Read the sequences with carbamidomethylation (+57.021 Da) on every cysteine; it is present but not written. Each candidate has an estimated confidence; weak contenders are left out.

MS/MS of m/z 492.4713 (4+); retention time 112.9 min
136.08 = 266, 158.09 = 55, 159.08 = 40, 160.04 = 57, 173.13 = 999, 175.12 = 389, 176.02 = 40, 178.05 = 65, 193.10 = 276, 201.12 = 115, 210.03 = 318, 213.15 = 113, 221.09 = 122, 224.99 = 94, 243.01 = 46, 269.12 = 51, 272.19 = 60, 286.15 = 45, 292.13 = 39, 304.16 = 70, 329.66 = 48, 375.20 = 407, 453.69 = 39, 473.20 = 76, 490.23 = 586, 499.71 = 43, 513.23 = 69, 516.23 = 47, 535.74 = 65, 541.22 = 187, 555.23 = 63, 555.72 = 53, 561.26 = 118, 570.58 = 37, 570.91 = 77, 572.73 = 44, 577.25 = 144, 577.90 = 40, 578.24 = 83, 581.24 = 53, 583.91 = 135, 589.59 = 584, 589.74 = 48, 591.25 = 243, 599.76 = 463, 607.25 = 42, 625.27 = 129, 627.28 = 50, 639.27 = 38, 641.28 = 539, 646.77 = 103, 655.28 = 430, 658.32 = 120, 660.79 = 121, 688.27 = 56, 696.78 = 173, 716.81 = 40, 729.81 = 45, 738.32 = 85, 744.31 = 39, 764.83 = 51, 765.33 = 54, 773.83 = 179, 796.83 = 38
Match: none found
Observed mass: 1965.856 Da

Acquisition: The biological source of the sample is Mus musculus. Lysis in Tris/NaCl/Triton buffer with sonication; anti-USP7 immunoprecipitation on Protein A/G magnetic beads; SDS elution; trypsin digestion; nanoLC-MS/MS on EASY-nLC 1000 coupled to a Q Exactive Plus. Experimental condition: material: embryonic stem cells; genotype: Usp7 knockout; treatment: anti-USP7 immunoprecipitation; extract: USP7 immunoprecipitate. The digesting enzyme was trypsin. Measurements were performed with Q Exactive Plus as the instrument.